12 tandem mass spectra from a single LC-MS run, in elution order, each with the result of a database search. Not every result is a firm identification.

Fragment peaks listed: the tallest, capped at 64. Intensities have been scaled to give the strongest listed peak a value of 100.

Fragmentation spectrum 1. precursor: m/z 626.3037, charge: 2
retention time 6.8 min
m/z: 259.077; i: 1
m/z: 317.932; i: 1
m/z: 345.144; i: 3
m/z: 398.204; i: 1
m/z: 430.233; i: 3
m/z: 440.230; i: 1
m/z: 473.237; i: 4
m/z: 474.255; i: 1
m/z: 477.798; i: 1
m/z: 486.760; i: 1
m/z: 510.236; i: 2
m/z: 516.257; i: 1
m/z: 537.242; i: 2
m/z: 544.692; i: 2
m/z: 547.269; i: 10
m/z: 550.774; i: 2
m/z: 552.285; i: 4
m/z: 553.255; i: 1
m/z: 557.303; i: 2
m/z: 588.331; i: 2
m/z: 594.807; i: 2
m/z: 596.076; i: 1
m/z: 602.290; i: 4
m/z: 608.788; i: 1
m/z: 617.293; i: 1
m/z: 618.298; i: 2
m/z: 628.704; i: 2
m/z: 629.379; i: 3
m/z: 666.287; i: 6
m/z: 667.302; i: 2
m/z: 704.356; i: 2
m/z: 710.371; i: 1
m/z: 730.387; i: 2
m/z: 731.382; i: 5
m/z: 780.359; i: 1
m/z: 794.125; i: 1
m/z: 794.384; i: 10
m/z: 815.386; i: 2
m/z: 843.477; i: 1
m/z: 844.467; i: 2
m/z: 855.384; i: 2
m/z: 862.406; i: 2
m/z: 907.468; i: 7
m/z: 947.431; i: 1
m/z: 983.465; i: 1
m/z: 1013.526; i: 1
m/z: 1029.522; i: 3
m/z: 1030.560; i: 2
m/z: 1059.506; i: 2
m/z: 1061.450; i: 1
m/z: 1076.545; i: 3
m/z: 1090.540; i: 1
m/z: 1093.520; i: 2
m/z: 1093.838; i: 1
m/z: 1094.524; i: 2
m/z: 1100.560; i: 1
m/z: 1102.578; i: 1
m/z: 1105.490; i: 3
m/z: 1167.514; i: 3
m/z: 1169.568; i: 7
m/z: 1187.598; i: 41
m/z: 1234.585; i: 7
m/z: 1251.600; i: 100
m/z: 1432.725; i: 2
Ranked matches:
1) SAGELKEM(+15.99)QDK: 99%
PTMs: oxidation on M8; Calculated mass: 1250.5813 Da; From protein: Structural maintenance of chromosomes protein 2 (Smc2, Q8CG48); Residues: 249-259; Species: Mus musculus
Explained peaks:
m/z 537.242: y4
m/z 666.287: y5
m/z 794.384: y6
m/z 907.468: y7
m/z 1093.520: y9
m/z 547.269: y9^2+
m/z 345.144: b4
m/z 862.406: b8
m/z 1105.490: b10
m/z 553.255: b10^2+
m/z 730.387: y6-CH4SO
m/z 510.236: y8-NH3^2+
m/z 617.293: precursor-H2O^2+
m/z 1251.600: precursor
m/z 1094.524: y9 isotope

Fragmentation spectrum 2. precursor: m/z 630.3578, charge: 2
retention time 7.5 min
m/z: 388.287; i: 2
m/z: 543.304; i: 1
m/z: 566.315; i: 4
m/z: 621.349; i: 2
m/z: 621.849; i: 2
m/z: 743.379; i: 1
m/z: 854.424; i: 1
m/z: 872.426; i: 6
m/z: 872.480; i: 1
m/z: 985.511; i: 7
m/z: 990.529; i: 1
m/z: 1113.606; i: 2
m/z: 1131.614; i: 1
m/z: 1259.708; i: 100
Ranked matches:
1) LREENTELKK: 99%
PTMs: none; Calculated mass: 1258.6881 Da; From protein: TNFAIP3-interacting protein 1 (Tnip1, Q9WUU8); Residues: 253-262; Species: Mus musculus
Explained peaks:
m/z 990.529: y8
m/z 743.379: b6
m/z 872.426: b7
m/z 985.511: b8
m/z 1113.606: b9
m/z 621.349: precursor-H2O^2+
m/z 621.849: precursor-NH3^2+
m/z 1259.708: precursor

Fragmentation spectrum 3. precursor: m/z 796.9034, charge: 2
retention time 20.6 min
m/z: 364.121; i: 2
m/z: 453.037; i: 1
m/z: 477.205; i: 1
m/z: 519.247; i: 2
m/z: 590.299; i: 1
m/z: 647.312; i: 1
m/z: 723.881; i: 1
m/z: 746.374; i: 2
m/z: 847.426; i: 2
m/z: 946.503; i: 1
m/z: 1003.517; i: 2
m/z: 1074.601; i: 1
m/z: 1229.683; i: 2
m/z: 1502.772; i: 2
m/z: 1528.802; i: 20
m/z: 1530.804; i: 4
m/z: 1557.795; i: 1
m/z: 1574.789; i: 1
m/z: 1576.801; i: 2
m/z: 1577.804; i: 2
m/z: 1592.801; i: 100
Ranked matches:
1) M(+15.99)SELLKEVQEENK: 90%
PTMs: oxidation on M1; Calculated mass: 1591.7763 Da
Explained peaks:
m/z 519.247: y4
m/z 647.312: y5
m/z 746.374: y6
m/z 1003.517: y8
m/z 1229.683: y10
m/z 364.121: b3
m/z 477.205: b4
m/z 590.299: b5
m/z 847.426: b7
m/z 946.503: b8
m/z 1592.801: precursor

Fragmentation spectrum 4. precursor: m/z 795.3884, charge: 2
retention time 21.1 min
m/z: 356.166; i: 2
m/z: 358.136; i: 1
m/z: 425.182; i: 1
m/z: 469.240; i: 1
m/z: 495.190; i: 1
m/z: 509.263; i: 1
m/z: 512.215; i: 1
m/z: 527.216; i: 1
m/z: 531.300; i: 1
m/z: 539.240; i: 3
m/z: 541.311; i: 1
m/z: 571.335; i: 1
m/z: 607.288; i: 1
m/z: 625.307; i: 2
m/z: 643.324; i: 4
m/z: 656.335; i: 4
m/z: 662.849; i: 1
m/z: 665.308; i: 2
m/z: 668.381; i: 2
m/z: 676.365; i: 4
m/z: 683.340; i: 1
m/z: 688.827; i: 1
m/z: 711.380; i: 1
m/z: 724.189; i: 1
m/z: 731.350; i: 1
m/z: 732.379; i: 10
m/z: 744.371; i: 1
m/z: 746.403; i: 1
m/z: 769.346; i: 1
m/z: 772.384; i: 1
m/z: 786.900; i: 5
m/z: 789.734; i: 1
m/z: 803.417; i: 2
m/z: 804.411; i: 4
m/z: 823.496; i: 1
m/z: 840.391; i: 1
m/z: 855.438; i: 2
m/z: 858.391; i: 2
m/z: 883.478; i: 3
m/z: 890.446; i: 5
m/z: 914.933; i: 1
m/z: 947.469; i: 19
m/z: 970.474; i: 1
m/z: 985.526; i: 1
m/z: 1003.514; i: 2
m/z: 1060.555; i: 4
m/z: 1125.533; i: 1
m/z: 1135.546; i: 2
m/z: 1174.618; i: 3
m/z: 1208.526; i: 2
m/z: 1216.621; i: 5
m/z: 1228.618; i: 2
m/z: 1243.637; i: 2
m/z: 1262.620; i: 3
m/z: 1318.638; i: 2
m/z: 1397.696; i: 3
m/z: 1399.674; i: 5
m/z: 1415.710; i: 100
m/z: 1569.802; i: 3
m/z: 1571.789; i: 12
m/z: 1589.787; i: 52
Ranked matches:
1) SSPGSNLGSAPM(+15.99)ALER: 90%
PTMs: oxidation on M12; Calculated mass: 1588.7515 Da; From protein: TNF receptor-associated factor 1 (Traf1, P39428); Residues: 121-136; Species: Mus musculus
Explained peaks:
m/z 732.379: y6
m/z 803.417: y7
m/z 890.446: y8
m/z 947.469: y9
m/z 1060.555: y10
m/z 1318.638: y13
m/z 1415.710: y14
m/z 858.391: b10
m/z 668.381: y6-CH4SO
m/z 1243.637: y12-H2O
m/z 1397.696: y14-H2O
m/z 512.215: b6-H2O
m/z 625.307: b7-H2O
m/z 769.346: b9-H2O
m/z 840.391: b10-H2O

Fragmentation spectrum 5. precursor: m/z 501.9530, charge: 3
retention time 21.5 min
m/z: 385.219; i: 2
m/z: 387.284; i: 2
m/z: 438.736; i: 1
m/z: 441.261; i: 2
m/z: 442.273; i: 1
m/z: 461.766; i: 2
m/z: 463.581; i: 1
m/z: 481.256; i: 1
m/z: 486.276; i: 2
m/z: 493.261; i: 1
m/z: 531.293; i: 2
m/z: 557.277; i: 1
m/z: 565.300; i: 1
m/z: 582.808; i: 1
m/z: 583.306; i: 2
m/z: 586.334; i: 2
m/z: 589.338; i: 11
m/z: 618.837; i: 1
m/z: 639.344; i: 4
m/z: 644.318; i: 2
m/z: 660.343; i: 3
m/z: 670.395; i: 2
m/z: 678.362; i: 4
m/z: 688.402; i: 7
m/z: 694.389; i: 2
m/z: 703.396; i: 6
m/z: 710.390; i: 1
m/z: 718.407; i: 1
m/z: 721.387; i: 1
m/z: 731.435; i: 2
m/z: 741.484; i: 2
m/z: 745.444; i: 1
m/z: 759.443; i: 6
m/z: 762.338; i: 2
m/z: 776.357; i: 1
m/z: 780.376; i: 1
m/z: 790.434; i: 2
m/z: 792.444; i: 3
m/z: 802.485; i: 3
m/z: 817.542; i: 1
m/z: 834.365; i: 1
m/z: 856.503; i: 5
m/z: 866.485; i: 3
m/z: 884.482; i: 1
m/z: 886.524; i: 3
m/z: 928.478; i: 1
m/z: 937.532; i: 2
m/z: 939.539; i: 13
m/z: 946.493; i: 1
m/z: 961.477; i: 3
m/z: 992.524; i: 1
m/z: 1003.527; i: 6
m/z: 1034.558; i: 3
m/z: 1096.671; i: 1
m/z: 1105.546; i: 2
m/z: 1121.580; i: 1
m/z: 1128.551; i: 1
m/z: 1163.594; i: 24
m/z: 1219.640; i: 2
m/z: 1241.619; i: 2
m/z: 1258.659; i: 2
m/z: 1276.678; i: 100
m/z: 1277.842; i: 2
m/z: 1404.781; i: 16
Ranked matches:
1) VKLEAERFENLR: 98%
PTMs: none; Calculated mass: 1502.8205 Da; From protein: Serine--tRNA ligase, cytoplasmic (Sars1, P26638); Residues: 122-133; Species: Mus musculus
Explained peaks:
m/z 531.293: y4
m/z 678.362: y5
m/z 1034.558: y8
m/z 1163.594: y9
m/z 1276.678: y10
m/z 1404.781: y11
m/z 670.395: b6
m/z 385.219: y3-NH3
m/z 660.343: y5-H2O
m/z 946.493: y7-NH3
m/z 1258.659: y10-H2O
m/z 694.389: y11-NH3^2+
m/z 442.273: int(KLEA)

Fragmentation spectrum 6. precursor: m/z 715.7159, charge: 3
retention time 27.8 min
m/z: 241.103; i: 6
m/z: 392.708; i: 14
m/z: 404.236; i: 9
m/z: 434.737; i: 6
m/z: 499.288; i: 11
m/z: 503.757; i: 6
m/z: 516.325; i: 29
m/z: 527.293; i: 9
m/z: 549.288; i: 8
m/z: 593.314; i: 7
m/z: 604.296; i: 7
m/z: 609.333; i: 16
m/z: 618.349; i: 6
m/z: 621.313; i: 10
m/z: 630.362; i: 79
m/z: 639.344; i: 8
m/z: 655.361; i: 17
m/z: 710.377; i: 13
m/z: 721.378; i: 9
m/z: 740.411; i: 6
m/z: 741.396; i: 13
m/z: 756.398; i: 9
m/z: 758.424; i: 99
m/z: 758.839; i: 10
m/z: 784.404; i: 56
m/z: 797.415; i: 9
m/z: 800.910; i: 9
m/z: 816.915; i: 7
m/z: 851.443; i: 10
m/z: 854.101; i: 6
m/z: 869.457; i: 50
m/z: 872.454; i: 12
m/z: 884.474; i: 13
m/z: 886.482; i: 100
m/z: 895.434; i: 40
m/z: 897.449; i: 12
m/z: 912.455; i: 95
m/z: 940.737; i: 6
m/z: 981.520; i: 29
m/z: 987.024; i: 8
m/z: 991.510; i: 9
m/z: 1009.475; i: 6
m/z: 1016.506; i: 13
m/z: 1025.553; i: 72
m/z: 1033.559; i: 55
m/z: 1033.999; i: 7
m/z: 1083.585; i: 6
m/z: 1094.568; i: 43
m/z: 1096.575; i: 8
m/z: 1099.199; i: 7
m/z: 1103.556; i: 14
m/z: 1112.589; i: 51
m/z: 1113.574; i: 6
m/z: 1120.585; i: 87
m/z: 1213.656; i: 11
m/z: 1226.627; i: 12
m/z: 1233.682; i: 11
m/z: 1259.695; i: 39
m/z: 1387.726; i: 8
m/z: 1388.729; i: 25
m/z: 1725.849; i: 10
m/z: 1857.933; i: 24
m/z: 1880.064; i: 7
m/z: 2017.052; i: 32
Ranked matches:
1) IREQQEQLSFQQNLIDR: 99%
PTMs: none; Calculated mass: 2144.0974 Da; From protein: TRAF family member-associated NF-kappa-B activator (Tank, P70347); Residues: 76-92; Species: Mus musculus
Explained peaks:
m/z 516.325: y4
m/z 630.362: y5
m/z 758.424: y6
m/z 886.482: y7
m/z 1033.559: y8
m/z 1120.585: y9
m/z 1233.682: y10
m/z 1016.506: y16^2+
m/z 527.293: b4
m/z 655.361: b5
m/z 784.404: b6
m/z 392.708: b6^2+
m/z 912.455: b7
m/z 1025.553: b8
m/z 1112.589: b9
m/z 1387.726: b11
m/z 499.288: y4-NH3
m/z 740.411: y6-H2O
m/z 741.396: y6-NH3
m/z 869.457: y7-NH3
m/z 434.737: y7-H2O^2+
m/z 1103.556: y9-NH3
m/z 800.910: y13-H2O^2+
m/z 1857.933: y15-H2O
m/z 895.434: b7-NH3
m/z 1094.568: b9-H2O
m/z 621.313: b10-H2O^2+
m/z 1725.849: b14-NH3
m/z 884.474: a7

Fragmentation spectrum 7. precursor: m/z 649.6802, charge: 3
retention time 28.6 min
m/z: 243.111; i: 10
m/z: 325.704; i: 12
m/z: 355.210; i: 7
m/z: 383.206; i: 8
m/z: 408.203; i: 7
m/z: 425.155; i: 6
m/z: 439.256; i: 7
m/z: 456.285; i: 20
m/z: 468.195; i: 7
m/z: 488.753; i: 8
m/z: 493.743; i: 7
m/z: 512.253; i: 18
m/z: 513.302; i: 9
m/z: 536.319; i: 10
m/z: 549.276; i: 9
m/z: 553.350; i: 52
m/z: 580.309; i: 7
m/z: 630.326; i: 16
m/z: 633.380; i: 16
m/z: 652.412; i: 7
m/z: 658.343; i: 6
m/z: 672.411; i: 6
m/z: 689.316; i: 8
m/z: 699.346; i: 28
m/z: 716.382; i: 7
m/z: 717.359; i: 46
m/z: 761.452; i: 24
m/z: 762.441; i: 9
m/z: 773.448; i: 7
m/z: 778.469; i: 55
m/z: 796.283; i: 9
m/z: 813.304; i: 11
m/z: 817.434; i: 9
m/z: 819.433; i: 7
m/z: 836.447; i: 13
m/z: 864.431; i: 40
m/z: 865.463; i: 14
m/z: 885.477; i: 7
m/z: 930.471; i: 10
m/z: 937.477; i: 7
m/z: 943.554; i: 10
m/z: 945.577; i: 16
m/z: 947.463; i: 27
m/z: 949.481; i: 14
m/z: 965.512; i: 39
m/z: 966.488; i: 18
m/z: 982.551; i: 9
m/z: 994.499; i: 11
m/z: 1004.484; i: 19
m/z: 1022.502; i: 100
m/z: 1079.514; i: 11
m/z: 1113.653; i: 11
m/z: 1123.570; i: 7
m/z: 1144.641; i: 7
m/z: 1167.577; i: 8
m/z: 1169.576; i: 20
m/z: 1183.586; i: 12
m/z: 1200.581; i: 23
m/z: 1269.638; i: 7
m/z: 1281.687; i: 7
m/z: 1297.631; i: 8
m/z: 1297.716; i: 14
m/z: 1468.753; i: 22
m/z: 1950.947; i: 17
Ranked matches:
1) RPTTSSSFTGFQPPPLAR: 99%
PTMs: none; Calculated mass: 1946.0010 Da; From protein: Differentially expressed in FDCP 6 (Def6, Q8C2K1); Residues: 560-577; Species: Mus musculus
Explained peaks:
m/z 553.350: y5
m/z 325.704: y6^2+
m/z 778.469: y7
m/z 982.551: y9
m/z 355.210: b3
m/z 630.326: b6
m/z 717.359: b7
m/z 864.431: b8
m/z 1022.502: b10
m/z 1169.576: b11
m/z 1297.631: b12
m/z 536.319: y5-NH3
m/z 633.380: y6-NH3
m/z 761.452: y7-NH3
m/z 965.512: y9-NH3
m/z 699.346: b7-H2O
m/z 947.463: b9-H2O
m/z 1004.484: b10-H2O
m/z 689.316: b13-NH3^2+
m/z 994.499: a10
m/z 1269.638: a12

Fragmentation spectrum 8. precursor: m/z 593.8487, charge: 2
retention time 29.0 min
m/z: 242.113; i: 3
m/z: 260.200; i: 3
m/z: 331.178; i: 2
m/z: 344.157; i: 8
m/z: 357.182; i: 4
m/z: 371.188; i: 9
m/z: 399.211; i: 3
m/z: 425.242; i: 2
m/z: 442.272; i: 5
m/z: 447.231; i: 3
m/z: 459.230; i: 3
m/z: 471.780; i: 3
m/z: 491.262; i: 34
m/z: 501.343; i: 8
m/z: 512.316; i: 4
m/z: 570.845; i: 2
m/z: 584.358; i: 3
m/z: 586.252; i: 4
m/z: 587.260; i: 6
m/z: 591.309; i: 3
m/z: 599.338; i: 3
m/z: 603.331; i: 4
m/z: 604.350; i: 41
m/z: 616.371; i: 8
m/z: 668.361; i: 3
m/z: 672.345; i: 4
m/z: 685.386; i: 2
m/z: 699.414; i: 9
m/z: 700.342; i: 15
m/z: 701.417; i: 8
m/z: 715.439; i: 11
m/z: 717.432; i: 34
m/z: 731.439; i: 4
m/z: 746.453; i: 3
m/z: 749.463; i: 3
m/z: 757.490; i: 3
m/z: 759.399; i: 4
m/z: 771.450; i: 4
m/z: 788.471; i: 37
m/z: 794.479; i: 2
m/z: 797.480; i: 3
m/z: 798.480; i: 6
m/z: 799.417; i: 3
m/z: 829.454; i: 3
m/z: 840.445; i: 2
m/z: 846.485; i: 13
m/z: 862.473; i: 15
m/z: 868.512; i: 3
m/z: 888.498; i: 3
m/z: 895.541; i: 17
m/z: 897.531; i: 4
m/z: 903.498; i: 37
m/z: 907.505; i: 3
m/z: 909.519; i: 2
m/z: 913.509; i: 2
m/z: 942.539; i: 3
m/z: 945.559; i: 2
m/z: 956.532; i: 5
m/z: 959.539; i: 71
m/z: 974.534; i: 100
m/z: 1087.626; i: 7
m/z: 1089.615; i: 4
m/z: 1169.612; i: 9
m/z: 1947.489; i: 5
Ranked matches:
1) VLADALLTQSR: 99%
PTMs: none; Calculated mass: 1185.6717 Da; From protein: tRNA (guanosine(18)-2'-O)-methyltransferase TARBP1 (Tarbp1, E9Q368); Residues: 4-14; Species: Mus musculus
Explained peaks:
m/z 491.262: y4
m/z 604.350: y5
m/z 717.432: y6
m/z 788.471: y7
m/z 903.498: y8
m/z 974.534: y9
m/z 1087.626: y10
m/z 797.480: b8
m/z 699.414: y6-H2O
m/z 771.450: y7-NH3
m/z 956.532: y9-H2O
Likely co-fragmented peptide: VEPM(+15.99)VDQLLK [z=2] - y2 260.200, y4 501.343, y5 616.371, y6 715.439, y7 862.473

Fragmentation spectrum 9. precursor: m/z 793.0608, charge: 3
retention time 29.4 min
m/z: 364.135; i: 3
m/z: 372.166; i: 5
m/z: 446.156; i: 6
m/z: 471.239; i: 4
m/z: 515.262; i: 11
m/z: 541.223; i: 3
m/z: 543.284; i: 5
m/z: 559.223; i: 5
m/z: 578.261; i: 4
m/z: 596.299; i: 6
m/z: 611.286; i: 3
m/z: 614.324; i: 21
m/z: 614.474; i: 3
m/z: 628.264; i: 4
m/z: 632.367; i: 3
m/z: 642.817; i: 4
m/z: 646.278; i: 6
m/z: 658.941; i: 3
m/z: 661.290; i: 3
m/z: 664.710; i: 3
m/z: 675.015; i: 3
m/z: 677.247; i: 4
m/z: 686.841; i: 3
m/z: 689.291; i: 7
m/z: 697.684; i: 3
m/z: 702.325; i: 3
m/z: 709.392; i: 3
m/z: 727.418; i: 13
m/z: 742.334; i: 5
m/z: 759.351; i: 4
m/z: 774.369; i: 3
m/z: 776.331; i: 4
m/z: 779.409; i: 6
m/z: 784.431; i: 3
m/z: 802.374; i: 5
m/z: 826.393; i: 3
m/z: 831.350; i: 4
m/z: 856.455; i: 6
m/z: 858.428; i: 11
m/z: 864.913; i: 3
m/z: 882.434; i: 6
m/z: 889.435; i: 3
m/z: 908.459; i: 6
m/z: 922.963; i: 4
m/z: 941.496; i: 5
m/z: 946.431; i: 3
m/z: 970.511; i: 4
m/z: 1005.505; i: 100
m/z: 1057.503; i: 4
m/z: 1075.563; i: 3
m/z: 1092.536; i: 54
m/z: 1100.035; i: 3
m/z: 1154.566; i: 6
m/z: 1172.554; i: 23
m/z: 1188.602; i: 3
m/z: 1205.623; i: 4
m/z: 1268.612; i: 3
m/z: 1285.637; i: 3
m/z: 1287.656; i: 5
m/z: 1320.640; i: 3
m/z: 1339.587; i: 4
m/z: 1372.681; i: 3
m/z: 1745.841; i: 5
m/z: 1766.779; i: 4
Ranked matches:
1) AAGDTVVIENSDISPEM(+15.99)SEVIGK: 90%
PTMs: oxidation on M17; Calculated mass: 2376.1366 Da; From protein: Isoform 2 of Kinectin (Ktn1, Q61595-2); Residues: 1173-1195; Species: Mus musculus
Explained peaks:
m/z 632.367: y6
m/z 779.409: y7
m/z 908.459: y8
m/z 1005.505: y9
m/z 1092.536: y10
m/z 1205.623: y11
m/z 1320.640: y12
m/z 882.434: y16^2+
m/z 515.262: b6
m/z 614.324: b7
m/z 727.418: b8
m/z 856.455: b9
m/z 970.511: b10
m/z 1172.554: b12
m/z 1285.637: b13
m/z 1372.681: b14
m/z 1188.602: y11-NH3
m/z 1745.841: y16-H2O
m/z 922.963: y17-H2O^2+
m/z 596.299: b7-H2O
m/z 709.392: b8-H2O
m/z 1154.566: b12-H2O
m/z 1268.612: b13-NH3
m/z 446.156: int(ENSD)
m/z 689.291: int(PEM(+15.99)SEV)

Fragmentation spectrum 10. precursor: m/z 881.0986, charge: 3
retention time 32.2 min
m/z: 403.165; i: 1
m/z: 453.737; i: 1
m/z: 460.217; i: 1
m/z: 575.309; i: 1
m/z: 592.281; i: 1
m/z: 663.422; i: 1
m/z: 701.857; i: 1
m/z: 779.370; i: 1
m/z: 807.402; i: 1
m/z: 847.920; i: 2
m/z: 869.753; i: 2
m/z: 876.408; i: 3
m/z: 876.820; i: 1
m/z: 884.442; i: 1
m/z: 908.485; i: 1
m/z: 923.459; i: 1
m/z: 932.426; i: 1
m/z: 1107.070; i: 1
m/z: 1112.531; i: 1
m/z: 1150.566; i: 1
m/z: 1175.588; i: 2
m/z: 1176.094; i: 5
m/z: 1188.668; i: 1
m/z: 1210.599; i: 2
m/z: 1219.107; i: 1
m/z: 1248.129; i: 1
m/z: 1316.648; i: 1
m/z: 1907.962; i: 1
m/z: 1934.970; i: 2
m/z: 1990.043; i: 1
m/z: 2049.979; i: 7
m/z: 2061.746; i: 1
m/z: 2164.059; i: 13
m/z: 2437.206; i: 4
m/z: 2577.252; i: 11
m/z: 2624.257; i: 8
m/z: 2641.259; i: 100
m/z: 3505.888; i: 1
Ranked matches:
1) M(+15.99)GSSVIDEISVEEVNKM(+15.99)ESQLER: 60%
Explained peaks:
m/z 1150.566: y9
m/z 2164.059: y18
m/z 1175.588: y20^2+
m/z 2437.206: y21
m/z 1219.107: y21^2+
m/z 1210.599: y21-NH3^2+
m/z 884.442: b9-CH4SO
m/z 932.426: b17-NH3^2+
m/z 2641.259: precursor

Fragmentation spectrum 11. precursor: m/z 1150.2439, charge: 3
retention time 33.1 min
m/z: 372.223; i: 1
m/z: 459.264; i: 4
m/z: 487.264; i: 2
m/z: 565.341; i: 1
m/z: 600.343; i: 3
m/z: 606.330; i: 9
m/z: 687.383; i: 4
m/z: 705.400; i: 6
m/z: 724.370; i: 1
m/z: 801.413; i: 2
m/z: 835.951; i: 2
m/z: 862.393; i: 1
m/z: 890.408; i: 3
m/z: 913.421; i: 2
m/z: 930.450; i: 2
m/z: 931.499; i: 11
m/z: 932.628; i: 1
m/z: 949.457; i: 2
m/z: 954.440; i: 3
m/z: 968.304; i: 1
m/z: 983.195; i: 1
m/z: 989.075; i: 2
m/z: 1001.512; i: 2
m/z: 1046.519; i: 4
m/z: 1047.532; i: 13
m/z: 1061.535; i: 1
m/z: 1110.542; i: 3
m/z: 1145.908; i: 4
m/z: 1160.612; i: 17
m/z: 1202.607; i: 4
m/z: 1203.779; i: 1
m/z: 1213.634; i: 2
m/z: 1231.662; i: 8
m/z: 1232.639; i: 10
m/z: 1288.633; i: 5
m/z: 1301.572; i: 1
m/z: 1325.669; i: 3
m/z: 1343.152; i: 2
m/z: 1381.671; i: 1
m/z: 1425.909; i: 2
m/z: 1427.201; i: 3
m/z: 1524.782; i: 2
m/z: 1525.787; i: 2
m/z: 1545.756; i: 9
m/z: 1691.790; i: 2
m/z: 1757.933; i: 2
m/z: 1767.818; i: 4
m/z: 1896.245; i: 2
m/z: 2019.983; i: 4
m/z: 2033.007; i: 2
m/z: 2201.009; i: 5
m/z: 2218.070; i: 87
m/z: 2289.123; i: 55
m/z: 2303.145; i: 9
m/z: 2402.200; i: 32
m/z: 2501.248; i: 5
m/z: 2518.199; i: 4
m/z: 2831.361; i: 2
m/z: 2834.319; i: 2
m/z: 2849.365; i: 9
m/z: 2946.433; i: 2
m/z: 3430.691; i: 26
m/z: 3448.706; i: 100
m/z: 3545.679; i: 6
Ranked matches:
1) AAVSASLSNM(+15.99)VLAPTLQSM(+15.99)QQNQDPEVFSQPK: 99%
PTMs: oxidation on M10 and oxidation on M19; Calculated mass: 3447.6650 Da; From protein: mRNA-decapping enzyme 1A (Dcp1a, Q91YD3); Residues: 465-496; Species: Mus musculus
Explained peaks:
m/z 372.223: y3
m/z 459.264: y4
m/z 606.330: y5
m/z 705.400: y6
m/z 931.499: y8
m/z 1046.519: y9
m/z 1288.633: y11
m/z 1691.790: y14
m/z 2019.983: y17
m/z 2218.070: y19
m/z 2289.123: y20
m/z 2402.200: y21
m/z 2501.248: y22
m/z 1381.671: y24^2+
m/z 2849.365: y25
m/z 487.264: b6
m/z 600.343: b7
m/z 801.413: b9
m/z 1047.532: b11
m/z 1160.612: b12
m/z 1231.662: b13
m/z 1757.933: b18
m/z 2033.007: b20
m/z 2518.199: b24
m/z 687.383: y6-H2O
m/z 2201.009: y19-NH3
m/z 2831.361: y25-H2O
m/z 930.450: b10-H2O
m/z 1213.634: b13-H2O
m/z 1525.787: b16-NH3
m/z 3448.706: precursor

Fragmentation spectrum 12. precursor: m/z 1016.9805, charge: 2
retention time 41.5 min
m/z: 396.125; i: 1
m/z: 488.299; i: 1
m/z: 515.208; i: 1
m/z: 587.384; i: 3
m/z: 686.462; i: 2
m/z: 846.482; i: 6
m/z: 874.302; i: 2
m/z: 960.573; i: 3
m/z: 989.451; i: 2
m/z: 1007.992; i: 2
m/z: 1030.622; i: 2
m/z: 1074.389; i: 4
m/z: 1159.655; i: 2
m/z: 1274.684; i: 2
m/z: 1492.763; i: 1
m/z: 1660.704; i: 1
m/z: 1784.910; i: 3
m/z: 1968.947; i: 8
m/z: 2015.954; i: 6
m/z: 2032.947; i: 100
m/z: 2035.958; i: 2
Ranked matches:
1) TM(+15.99)M(+15.99)FSEDEALC(+57.02)VVDLLK: 90%
PTMs: oxidation on M2, oxidation on M3 and carbamidomethylation on C11; Calculated mass: 2031.9203 Da; From protein: Kinectin (Ktn1, Q61595); Residues: 296-312; Species: Mus musculus
Explained peaks:
m/z 587.384: y5
m/z 686.462: y6
m/z 846.482: y7
m/z 1030.622: y9
m/z 1159.655: y10
m/z 1274.684: y11
m/z 396.125: b3
m/z 874.302: b7
m/z 1074.389: b9
m/z 1660.704: b14
m/z 1007.992: precursor-H2O^2+
m/z 2032.947: precursor

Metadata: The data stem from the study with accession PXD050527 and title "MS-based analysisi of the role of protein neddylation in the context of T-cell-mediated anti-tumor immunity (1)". Biological source: Mus musculus. Sample conditions: extract: SDS-PAGE lane, in-gel tryptic digest. Proteolytic enzyme: trypsin. Measured on timsTOF Pro.